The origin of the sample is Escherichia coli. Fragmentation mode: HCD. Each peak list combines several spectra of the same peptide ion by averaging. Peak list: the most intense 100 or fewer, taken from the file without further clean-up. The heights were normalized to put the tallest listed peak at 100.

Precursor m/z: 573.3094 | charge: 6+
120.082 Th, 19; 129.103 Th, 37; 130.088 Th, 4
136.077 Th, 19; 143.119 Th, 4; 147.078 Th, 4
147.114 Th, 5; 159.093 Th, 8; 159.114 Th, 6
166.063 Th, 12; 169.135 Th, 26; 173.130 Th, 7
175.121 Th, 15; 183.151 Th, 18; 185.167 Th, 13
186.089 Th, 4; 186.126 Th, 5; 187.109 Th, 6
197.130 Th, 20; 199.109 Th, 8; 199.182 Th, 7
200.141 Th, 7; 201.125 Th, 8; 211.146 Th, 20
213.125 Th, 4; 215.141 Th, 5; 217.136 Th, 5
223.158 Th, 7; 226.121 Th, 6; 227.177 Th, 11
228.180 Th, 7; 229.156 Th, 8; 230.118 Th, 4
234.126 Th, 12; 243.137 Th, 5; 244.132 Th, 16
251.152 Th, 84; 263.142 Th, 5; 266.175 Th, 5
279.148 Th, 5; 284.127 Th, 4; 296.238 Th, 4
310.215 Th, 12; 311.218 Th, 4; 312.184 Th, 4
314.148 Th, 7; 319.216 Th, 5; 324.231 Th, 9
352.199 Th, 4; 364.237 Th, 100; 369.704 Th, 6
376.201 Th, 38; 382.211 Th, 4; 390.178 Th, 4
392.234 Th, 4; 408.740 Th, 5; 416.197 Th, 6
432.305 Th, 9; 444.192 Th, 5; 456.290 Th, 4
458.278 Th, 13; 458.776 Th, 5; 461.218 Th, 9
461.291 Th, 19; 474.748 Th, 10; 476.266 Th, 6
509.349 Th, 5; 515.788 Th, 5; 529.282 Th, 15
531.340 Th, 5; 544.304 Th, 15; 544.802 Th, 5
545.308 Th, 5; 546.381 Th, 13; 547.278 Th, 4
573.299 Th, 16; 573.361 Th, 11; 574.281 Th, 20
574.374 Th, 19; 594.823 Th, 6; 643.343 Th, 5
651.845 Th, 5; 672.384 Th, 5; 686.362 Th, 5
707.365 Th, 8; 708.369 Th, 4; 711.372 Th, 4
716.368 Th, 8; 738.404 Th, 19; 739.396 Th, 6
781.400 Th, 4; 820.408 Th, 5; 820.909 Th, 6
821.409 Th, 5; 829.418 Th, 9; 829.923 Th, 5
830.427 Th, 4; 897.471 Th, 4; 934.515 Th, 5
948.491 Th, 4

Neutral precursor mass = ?
3433.813 Da. Working: subtract the proton mass 1.00728 from the m/z, then multiply by 6.

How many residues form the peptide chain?
Residues: 31.

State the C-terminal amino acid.
It is arginine (R).

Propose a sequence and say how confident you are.
* AKPVLLEPIMKVEVETPEENTGDVIGDLSRR	secure, 99%

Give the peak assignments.
y1 (175.121); b2 (200.141); y4(2+) (266.175); y6(2+) (352.199); y7(2+) (408.740); y8(2+) (458.278); y8(2+) iso1 (458.776); b5 (509.349); y9(2+) (515.788); y4 (531.340); y10(2+) (544.304); y10(2+) iso1 (544.802); y10(2+) iso2 (545.308); y11(2+) (594.823); y12-NH3(2+) (643.343); y12(2+) (651.845); y6-NH3 (686.362); y13-H2O(2+) (707.365); y13(2+) (716.368); y15-H2O(2+) (820.408); y15-NH3(2+) (820.909); y15-NH3(2+) iso1 (821.409); y15(2+) (829.418); y15(2+) iso1 (829.923); y15(2+) iso2 (830.427)

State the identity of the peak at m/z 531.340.
At m/z 531.340: y4, corresponding to the last 4 residues (LSRR), charge 1+.

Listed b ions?
b2 and b5.